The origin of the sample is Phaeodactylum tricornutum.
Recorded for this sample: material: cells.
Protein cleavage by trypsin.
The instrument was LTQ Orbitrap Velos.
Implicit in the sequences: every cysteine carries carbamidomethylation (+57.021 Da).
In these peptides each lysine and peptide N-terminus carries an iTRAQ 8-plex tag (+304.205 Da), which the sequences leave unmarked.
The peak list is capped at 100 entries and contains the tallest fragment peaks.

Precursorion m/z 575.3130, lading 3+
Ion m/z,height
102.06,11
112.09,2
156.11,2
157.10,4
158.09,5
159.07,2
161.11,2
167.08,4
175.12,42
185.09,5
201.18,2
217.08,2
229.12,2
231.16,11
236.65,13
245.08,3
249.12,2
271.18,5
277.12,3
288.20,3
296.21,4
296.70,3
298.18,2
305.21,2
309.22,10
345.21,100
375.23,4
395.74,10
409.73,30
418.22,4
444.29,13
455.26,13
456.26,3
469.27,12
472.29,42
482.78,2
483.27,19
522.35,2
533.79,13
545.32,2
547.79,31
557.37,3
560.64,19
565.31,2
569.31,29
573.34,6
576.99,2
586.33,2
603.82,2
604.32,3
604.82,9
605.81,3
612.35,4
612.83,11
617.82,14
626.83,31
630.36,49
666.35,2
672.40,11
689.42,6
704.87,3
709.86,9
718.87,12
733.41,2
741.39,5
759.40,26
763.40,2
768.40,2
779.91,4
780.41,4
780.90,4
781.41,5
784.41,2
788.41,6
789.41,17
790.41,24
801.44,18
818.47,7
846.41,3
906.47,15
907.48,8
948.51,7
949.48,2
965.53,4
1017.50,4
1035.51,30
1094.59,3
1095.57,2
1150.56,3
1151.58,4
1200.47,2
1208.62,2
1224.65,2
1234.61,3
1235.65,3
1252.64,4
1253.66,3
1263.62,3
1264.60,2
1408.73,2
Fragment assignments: E immonium at 102.06, R-NH3 immonium at 112.09, PS-CO internal at 157.10, y1-NH3 at 158.09, GT internal at 159.07, PS-H2O internal at 167.08, y1 at 175.12, PS internal at 185.09, DE-CO internal at 217.08, ID internal at 229.12, b1++ at 231.16, y4++ at 236.65, DE internal at 245.08, EF-CO internal at 249.12, y2-NH3 at 271.18, EF internal at 277.12, y2 at 288.20, b3++ at 345.21, y3 at 375.23, b4++ at 409.73, y4-NH3 at 455.26, y4 at 472.29, b5++ at 483.27, b6++ at 547.79, b2-NH3 at 557.37, precursor-H2O+++ at 569.31, y5 at 573.34, y6-H2O at 612.35, b8-H2O++ at 617.82, b8++ at 626.83, y6 at 630.36, b9-H2O++ at 666.35, b3-NH3 at 672.40, b3 at 689.42, b10-H2O++ at 709.86, b10++ at 718.87, y7-H2O at 741.39, y7 at 759.40, b4-NH3 at 801.44, b4 at 818.47, y8 at 906.47, b5-NH3 at 948.51, b5 at 965.53, y9-H2O at 1017.50, y9 at 1035.51, b6 at 1094.59, b7 at 1151.58, a8 at 1224.65, b8 at 1252.64, y11 at 1263.62
Sequence: RIDEFEGTPSIR
Match probability: 99%
PTMs: only the fixed ones
Calculated monoisotopic mass: 1722.9208 Da
Precursor mass error: -2.1 ppm
Explained intensity: 73%
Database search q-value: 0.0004
Protein: Uncharacterized protein (PTTT1_LOCUS14408, A0A8J9T2J3)
Location: 122-133
Taxon: Phaeodactylum tricornutum
Stretches of unproven order: I2-D3